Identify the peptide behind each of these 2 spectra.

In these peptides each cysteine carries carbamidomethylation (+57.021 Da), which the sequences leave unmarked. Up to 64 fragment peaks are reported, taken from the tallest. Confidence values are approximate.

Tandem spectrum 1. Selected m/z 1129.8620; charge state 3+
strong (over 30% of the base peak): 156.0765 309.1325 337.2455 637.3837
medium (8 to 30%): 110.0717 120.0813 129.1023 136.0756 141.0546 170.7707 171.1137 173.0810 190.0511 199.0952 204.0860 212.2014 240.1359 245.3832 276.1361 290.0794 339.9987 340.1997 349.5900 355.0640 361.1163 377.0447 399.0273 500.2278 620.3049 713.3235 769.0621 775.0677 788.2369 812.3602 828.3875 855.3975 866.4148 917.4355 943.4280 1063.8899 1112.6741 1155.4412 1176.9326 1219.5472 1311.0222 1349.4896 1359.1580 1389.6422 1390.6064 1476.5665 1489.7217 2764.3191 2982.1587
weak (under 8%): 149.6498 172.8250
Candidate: FQSSAVMALQEACEAYLVGLFEDTNLCAIH
Conf.: very likely
Mods: only the fixed ones; Cleavage: one end was not made by the enzyme
Interpreted peaks:
- y1, 156.0765
- y3, 340.1997
- y4, 500.2278
- y7, 828.3875
- y8, 943.4280
- y10, 1219.5472
- y12, 1389.6422
- b2, 276.1361
- b6, 620.3049
- int. EAC, 361.1163
- immonium H, 110.0717
- immonium F, 120.0813
- immonium Y, 136.0756

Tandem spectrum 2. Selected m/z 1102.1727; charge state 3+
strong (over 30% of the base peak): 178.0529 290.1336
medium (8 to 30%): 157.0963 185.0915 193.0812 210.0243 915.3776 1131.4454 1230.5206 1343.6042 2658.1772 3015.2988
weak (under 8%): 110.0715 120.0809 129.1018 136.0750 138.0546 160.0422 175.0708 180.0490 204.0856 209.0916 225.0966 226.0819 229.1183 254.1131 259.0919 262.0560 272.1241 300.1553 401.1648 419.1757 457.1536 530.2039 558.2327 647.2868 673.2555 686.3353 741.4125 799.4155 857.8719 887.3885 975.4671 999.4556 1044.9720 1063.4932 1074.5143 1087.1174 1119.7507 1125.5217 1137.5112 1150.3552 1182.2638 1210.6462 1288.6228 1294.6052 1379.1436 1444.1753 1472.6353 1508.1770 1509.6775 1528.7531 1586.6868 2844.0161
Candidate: HSGFEDELSEVLENQSSQAELKEAVEEPSS
Conf.: near certain
Mods: none; Cleavage: one end was not made by the enzyme
Interpreted peaks:
- y2, 193.0812
- y3, 290.1336
- y4, 419.1757
- y6, 647.2868
- y9, 975.4671
- y12, 1288.6228
- b2, 225.0966
- b5, 558.2327
- b6, 673.2555
- b8, 915.3776
- b10, 1131.4454
- b11, 1230.5206
- b12, 1343.6042
- b13, 1472.6353
- b14, 1586.6868
- b15++, 857.8719
- b24, 2658.1772
- b25++, 1379.1436
- b27++, 1508.1770
- y2-H2O, 175.0708
- y3-H2O, 272.1241
- y4-H2O, 401.1648
- y5-H2O, 530.2039
- a8, 887.3885
- int. PS-CO, 157.0963
- int. PS, 185.0915
- int. EV, 229.1183
- int. EE, 259.0919
- int. EAV, 300.1553
- immonium H, 110.0715
- immonium F, 120.0809

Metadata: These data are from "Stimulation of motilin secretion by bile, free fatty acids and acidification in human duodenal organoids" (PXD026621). The sample comes from Homo sapiens. The study characterises human duodenal motilin-expressing M-cells using CRISPR-engineered MLN-Venus reporter organoids. Venus-positive and Venus-negative cells were purified by FACS from differentiated organoids and their peptide content was profiled by LC-MS/MS peptidomics. Sample details: strain: MLN-Venus human duodenal organoid line; material: FACS-sorted duodenal organoid cells; genotype: MLN-Venus reporter knock-in; medium: IF* organoid medium with Notch and MEK inhibitors (DAPT, PD0325901); extract: 6 M guanidine hydrochloride lysis, solid-phase extraction, reduced and alkylated. Proteolytic enzyme: trypsin. Instrument used: Q Exactive.